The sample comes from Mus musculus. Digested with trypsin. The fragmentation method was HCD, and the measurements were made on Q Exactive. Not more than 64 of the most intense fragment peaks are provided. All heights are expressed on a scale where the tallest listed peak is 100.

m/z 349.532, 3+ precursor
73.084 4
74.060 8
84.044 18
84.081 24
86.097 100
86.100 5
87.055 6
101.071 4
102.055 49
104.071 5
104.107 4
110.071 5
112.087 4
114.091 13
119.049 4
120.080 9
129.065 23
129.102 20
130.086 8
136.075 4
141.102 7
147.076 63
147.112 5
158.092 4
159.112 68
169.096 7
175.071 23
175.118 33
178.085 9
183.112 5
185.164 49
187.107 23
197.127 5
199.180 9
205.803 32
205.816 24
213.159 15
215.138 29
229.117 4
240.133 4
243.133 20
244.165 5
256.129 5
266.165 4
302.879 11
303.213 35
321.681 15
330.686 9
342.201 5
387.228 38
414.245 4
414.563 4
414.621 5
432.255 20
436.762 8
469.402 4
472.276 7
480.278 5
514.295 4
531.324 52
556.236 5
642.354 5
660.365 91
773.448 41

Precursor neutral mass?
Result 1045.574 Da; calc: (m/z − 1.00728) × 3.

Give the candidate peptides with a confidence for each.
SSVLEVEKR
Confidence: secure, 99%

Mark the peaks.
y1 at 175.118; y2 at 303.213; y3 at 432.255; y4 at 531.324; y4 2+ at 266.165; y5 at 660.365; y5 2+ at 330.686; y6 at 773.448; y7 2+ at 436.762; y8 2+ at 480.278; b2 at 175.071; y1-NH3 at 158.092; y3-H2O at 414.245; y4-NH3 at 514.295; y5-H2O at 642.354; y5-H2O 2+ at 321.681; b3-H2O at 256.129; a2 at 147.076; int. SV-CO at 159.112; int. SV-H2O at 169.096; int. VL-CO at 185.164; int. SV at 187.107; int. VL at 213.159; int. LE-CO at 215.138; int. EV at 229.117; int. LE at 243.133; int. VLE at 342.201; imm(E-H2O) at 84.044; imm(K-NH3) at 84.081; imm(L/I) at 86.097; imm(E) at 102.055; imm(R-NH3) at 112.087

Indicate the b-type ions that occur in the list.
b2.